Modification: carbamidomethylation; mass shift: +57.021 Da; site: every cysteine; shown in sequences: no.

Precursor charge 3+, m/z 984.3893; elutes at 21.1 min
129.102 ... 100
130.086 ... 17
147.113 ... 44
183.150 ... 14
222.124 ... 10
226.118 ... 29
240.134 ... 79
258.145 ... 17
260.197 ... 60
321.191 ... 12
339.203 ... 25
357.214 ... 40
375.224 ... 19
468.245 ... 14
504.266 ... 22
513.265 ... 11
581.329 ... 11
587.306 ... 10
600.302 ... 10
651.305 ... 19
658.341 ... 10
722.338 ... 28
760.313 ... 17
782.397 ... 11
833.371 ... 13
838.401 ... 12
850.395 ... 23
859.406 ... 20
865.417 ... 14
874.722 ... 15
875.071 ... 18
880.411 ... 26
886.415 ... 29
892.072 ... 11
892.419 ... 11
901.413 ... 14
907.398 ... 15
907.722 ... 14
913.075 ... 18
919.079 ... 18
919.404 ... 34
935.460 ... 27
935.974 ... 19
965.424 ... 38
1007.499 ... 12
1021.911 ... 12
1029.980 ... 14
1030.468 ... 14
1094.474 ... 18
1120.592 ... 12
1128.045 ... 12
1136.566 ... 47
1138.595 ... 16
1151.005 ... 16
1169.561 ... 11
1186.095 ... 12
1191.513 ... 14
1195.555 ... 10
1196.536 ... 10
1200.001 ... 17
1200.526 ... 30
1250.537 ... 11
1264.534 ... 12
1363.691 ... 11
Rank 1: EKVNELS[+79.9663]KDIGS[+79.9663]ES[+79.9663]TEDQAM[+15.9949]EDIK (0.70) or EKVNELS[+79.9663]KDIGS[+79.9663]EST[+79.9663]EDQAM[+15.9949]EDIK (0.20)
The fragments leave the site open.
Protein: Alpha-S1-casein (CSN1S1, P02662)
Position in protein: 50-73
Organism: Bos taurus
Assignments under the best match:
147.113: y1+
260.197: y2+
375.224: y3+
504.266: y4+
651.305: y5+
722.338: y6+
850.395: y7+
965.424: y8+
1094.474: y9+
258.145: b2+
357.214: b3+
600.302: b5+
129.102: y1-H2O+
130.086: y1-NH3+
587.306: y5-CH4SO+
658.341: y6-CH4SO+
833.371: y7-NH3+
1030.468: y9-CH4SO+
1264.534: y11-H3PO4+
240.134: b2-H2O+
339.203: b3-H2O+
782.397: b7-H3PO4+
513.265: b9-H3PO4++

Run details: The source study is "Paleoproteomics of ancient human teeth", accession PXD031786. Organism(s): Homo sapiens. Experimental condition: material: ancient tooth. The protease here was trypsin. These spectra were measured on Orbitrap Exploris 480.